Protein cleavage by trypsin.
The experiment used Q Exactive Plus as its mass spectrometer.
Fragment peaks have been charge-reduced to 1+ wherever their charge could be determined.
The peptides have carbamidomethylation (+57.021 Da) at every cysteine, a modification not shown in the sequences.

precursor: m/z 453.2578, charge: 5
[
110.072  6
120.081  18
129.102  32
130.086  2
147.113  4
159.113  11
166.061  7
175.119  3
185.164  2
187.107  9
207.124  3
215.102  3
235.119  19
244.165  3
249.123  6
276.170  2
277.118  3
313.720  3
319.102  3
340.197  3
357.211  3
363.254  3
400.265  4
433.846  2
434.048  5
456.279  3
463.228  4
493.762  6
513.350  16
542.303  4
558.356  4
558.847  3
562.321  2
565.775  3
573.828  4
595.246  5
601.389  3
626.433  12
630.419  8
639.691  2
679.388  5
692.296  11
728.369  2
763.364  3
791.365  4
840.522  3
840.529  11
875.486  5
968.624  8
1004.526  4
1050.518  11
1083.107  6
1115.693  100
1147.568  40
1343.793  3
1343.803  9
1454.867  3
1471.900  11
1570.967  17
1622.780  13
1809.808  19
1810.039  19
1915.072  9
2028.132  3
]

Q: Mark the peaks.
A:
147.11 → y1
244.17 → y2
400.27 → y3
513.35 → y4
626.43 → y5
313.72 → y5^2
363.25 → y6^2
840.53 → y7
968.62 → y8
1115.69 → y9
1343.80 → y11
1471.90 → y12
1570.97 → y13
1915.07 → y16
2028.13 → y17
1083.11 → y18^2
433.85 → y18^5
235.12 → b2
463.23 → b4
692.30 → b6
791.37 → b7
1147.57 → b10
129.10 → y1-H2O
130.09 → y1-NH3
1454.87 → y12-NH3
565.78 → b10-NH3^2
207.12 → a2
187.11 → int(DV-CO)
215.10 → int(DV)
276.17 → int(FK)
357.21 → int(KLD)
456.28 → int(DVKL)
110.07 → imm. H
120.08 → imm. F
434.05 → y18^5 13C

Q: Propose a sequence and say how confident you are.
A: {"PHIDNDVKLDFKDVLLRPK": "high"}